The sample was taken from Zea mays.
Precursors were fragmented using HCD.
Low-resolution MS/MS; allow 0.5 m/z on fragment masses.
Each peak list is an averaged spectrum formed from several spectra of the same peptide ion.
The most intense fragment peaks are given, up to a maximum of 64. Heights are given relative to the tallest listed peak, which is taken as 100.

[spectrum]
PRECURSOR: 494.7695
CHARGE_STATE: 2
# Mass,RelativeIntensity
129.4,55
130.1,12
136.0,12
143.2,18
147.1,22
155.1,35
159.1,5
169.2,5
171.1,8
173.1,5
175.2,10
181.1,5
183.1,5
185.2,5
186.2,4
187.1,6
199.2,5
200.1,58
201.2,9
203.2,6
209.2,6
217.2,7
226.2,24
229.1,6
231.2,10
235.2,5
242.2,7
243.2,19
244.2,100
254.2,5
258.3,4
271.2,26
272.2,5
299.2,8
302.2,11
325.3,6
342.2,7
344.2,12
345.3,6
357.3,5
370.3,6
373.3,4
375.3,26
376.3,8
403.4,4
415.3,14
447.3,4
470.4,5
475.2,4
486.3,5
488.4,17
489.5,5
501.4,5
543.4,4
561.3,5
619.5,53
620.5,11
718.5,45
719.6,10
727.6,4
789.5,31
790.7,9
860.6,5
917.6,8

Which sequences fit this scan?
1) AGAAVMLMPK (prob. 0.99)

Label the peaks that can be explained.
147.1 = y(1), 244.2 = y(2), 375.3 = y(3), 488.4 = y(4), 619.5 = y(5), 718.5 = y(6), 789.5 = y(7), 860.6 = y(8), 917.6 = y(9), 200.1 = b(3), 271.2 = b(4), 370.3 = b(5), 501.4 = b(6), 226.2 = y(2)-H2O, 357.3 = y(3)-H2O, 470.4 = y(4)-H2O, 243.2 = a(4), 342.2 = a(5), 376.3 = y(3) iso1, 489.5 = y(4) iso1, 620.5 = y(5) iso1, 719.6 = y(6) iso1, 790.7 = y(7) iso1

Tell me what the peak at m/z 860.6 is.
m/z: 860.6 | Ion: y(8) | Description: the last 8 residues (AAVMLMPK), charge 1+

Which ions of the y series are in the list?
y1, y2, y3, y4, y5, y6, y7, y8 and y9.